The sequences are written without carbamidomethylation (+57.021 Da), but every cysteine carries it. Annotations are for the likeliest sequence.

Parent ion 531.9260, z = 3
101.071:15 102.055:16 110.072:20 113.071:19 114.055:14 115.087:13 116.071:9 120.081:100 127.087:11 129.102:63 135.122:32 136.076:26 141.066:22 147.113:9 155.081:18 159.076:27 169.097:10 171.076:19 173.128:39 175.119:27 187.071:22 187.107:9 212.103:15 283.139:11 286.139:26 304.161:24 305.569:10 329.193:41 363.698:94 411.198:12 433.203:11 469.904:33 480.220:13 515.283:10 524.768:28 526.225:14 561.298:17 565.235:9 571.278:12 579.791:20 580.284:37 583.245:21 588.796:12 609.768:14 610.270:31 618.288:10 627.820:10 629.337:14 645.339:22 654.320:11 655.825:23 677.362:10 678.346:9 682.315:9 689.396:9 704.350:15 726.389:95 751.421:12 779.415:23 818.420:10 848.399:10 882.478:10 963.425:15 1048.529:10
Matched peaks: [(102.055, "Imm-E"), (159.076, "a2"), (175.119, "y1"), (187.071, "b2"), (212.103, "internal PGG"), (283.139, "internal PGGA"), (329.193, "y3"), (363.698, "y7++"), (411.198, "internal PGGAGA"), (469.904, "y16+++"), (526.225, "b7"), (629.337, "y6"), (655.825, "y15++"), (704.350, "y16++"), (726.389, "y7"), (882.478, "y9")]
Possible identities:
  GEPGGAGADGVPGKDGPR (90%)
Mods: none; Chemical formula: C65H104N22O25; Matched intensity: 34%; Backbone bonds with an ion: 8 of 17; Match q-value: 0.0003; Protein match: Collagen alpha-1(III) chain (Col3a1, P08121); Protein positions: 743-760; Species: Mus musculus; Precursor neutral mass: 1592.756 Da; Residues the ladder does not order: G1-E2, G4-G7, A8-D9, G10-V11, G13-D15, G16-P17

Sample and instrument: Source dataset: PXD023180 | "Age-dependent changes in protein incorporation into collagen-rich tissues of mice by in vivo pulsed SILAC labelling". Source species: Mus musculus. Sample conditions: treatment: pulsed SILAC heavy lysine diet. Enzyme used for proteolysis: trypsin. Fragment ions were generated by HCD.